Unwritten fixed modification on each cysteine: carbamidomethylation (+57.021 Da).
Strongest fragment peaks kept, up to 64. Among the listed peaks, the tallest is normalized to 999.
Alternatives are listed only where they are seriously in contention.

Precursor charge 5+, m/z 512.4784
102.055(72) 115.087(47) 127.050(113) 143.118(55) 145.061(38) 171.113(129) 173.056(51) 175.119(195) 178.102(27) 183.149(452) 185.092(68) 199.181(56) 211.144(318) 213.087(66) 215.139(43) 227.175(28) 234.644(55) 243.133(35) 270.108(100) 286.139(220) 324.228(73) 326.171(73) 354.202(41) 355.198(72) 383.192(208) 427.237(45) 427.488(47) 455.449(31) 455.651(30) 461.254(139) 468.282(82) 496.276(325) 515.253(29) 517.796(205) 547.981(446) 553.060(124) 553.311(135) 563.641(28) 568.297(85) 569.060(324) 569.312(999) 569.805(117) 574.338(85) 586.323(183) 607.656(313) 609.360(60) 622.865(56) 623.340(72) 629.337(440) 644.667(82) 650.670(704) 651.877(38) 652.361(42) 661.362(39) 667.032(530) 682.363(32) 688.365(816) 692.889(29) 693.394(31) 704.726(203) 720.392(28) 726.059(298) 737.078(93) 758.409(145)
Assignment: IGDPLLEDTRM(+15.99)GPLINRPHLER
Confidence in the match: 99%
Alternatives: none close
Modifications: oxidation on M11
Calculated mass: 2557.3435 Da
Precursor mass error: +4.7 ppm
Bond coverage: 12 of 21
Annotated peaks: y14^3+ = 569.31 | y17^3+ = 688.37 | y16^3+ = 650.67 | int. PL-CO = 183.15 | b5 = 496.28 | int. PL = 211.14 | y15^3+ = 607.66 | y18^3+ = 726.06 | b3 = 286.14 | b4 = 383.19 | y8^2+ = 517.80 | y1 = 175.12 | y19^3+ = 758.41 | y7^2+ = 461.25 | b2 = 171.11 | int. GDP = 270.11 | int. PLLED = 568.30 | y9^2+ = 574.34 | a5 = 468.28 | int. DPL = 326.17 | int. PLL = 324.23 | a4 = 355.20 | imm E = 102.06 | int. DP-CO = 185.09 | int. DP = 213.09 | b6 = 609.36 | y10^2+ = 622.87 | int. LL-CO = 199.18 | a2 = 143.12 | int. GD = 173.06 | int. LE-CO = 215.14 | int. GD-CO = 145.06 | int. LE = 243.13 | y19^5+ = 455.45 | y19^5+ isotope = 455.65 | b7-H2O = 720.39 | int. LL = 227.18

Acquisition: Derived from Homo sapiens. Sample conditions: method: Q Exactive, LC-MS/MS. Digestion protease: trypsin. The method of fragmentation was HCD.